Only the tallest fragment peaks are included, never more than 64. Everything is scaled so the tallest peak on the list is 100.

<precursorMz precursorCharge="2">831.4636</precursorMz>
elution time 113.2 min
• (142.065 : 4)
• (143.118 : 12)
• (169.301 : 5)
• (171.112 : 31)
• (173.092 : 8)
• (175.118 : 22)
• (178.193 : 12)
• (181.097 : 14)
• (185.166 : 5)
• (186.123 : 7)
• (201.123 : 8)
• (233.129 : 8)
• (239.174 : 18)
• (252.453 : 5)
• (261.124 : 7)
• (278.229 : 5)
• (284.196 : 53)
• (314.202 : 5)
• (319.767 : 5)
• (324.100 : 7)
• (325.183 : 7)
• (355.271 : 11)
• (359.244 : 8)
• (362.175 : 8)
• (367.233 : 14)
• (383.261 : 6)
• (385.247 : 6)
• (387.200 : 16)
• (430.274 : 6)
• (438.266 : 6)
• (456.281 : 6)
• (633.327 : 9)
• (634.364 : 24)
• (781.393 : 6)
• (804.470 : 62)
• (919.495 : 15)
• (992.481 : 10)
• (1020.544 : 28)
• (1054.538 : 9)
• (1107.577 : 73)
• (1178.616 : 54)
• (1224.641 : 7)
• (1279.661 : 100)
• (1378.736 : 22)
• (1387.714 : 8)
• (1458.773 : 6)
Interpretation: VALVTASTDGIGFAIAR
Estimated probability: 99%
Chemical formula: C74H124N20O23 | Measured neutral mass: 1660.913 Da | Residues whose order the peaks leave open: V1-A2, G10-I11, G12-F13, I15-A16
Interpreted peaks: 143.12 a2+, 171.11 b2+, 173.09 int. TA, 175.12 y1+, 201.12 int. VT, 284.20 b3+, 355.27 a4+, 359.24 y3+, 383.26 b4+, 430.27 y4+, 634.36 y6+, 804.47 y8+, 919.50 y9+, 1020.54 y10+, 1107.58 y11+, 1178.62 y12+, 1279.66 y13+, 1378.74 y14+
Looks chimeric with: YC[Carbamidomethyl]GKPYTYAYGLGLNHFVPDR (3+, m/z 831.07): 324.10 b2+, 387.20 y3+, 1054.54 y9+, 1224.64 y11+, 1387.71 y12+

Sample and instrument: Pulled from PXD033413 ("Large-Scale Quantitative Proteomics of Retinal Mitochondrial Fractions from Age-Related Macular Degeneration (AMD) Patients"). Biological source: Homo sapiens. Recorded for this sample: material: retinal pigment epithelium, organelle-enriched fraction; clinical group: early AMD (Minnesota Grading System stage 2). Protein cleavage by trypsin. The instrument in this experiment was Orbitrap Fusion Lumos.